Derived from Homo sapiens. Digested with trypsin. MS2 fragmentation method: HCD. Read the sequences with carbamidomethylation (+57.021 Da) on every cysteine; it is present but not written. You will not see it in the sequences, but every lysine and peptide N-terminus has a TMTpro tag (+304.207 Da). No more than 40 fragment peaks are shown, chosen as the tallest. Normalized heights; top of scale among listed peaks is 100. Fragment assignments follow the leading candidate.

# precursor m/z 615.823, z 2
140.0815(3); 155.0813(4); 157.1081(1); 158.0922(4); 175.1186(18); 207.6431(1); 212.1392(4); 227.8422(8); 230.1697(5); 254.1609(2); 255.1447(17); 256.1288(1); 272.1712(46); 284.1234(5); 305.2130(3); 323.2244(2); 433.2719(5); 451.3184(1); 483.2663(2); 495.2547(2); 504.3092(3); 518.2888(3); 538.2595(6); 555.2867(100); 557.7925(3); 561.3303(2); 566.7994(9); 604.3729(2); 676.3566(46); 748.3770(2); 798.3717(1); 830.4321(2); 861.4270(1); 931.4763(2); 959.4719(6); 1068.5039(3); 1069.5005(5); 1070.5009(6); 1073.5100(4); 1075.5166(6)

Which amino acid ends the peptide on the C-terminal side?
R = arginine.

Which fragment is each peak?
y1+ 175.1186, y2+ 272.1712, y5+ 555.2867, y8+ 798.3717, b1+ 433.2719, b2+ 504.3092, b3+ 561.3303, b4+ 676.3566, b6+ 830.4321, b7+ 959.4719, y1-H2O+ 157.1081, y1-NH3+ 158.0922, y2-H2O+ 254.1609, y2-NH3+ 255.1447, y5-NH3+ 538.2595, a7+ 931.4763, internal PG 155.0813, internal PGE 284.1234, cleaved tag 305.2130

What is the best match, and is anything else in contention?
QAGDPGEPR (confidence 99%)

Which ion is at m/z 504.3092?
The m/z 504.3092 peak is b2+, meaning the first 2 residues (QA), charge 1+.

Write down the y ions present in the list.
y1, y2, y5 and y8.